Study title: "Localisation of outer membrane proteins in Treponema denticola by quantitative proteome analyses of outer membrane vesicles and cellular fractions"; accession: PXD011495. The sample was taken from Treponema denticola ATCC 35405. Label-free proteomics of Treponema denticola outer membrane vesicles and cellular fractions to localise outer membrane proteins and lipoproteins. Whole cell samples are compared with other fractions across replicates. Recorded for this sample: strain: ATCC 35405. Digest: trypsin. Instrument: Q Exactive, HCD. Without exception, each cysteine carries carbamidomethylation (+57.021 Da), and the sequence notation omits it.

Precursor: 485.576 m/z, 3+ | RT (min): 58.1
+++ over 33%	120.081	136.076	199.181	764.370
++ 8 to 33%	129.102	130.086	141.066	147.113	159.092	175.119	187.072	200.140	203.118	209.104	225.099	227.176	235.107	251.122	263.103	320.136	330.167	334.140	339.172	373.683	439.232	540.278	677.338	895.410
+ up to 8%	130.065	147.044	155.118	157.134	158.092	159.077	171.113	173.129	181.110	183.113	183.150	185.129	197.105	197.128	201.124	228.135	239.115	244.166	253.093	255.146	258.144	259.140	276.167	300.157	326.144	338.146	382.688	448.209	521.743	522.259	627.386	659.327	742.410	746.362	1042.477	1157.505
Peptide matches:
1) IIADFMSHTYTR	99%
Modified residues: none
Elemental formula: C65H99N17O19S
Bond coverage: 10 of 11
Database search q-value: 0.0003
Protein: UDP-N-acetylmuramate--L-alanine ligase (murC, Q73NR7)
Protein positions: 375-386
Observed mass: 1453.706 Da
Annotation: 120.081 immonium F | 136.076 immonium Y | 157.134 int. IA-CO | 158.092 y1-NH3 | 159.077 int. AD-CO | 175.119 y1 | 185.129 int. IA | 187.072 int. AD | 197.105 int. SH-CO | 199.181 a2 | 225.099 int. SH | 227.176 b2 | 235.107 int. DF-CO | 239.115 int. HT | 259.140 y2-NH3 | 263.103 int. DF | 276.167 y2 | 300.157 int. IAD | 326.144 int. SHT | 330.167 y5-H2O++ | 334.140 int. ADF | 339.172 y5++ | 373.683 y6-H2O++ | 382.688 y6++ | 439.232 y3 | 448.209 y7++ | 521.743 y8++ | 540.278 y4 | 659.327 y5-H2O | 677.338 y5 | 746.362 y6-H2O | 764.370 y6 | 895.410 y7 | 1042.477 y8 | 1157.505 y9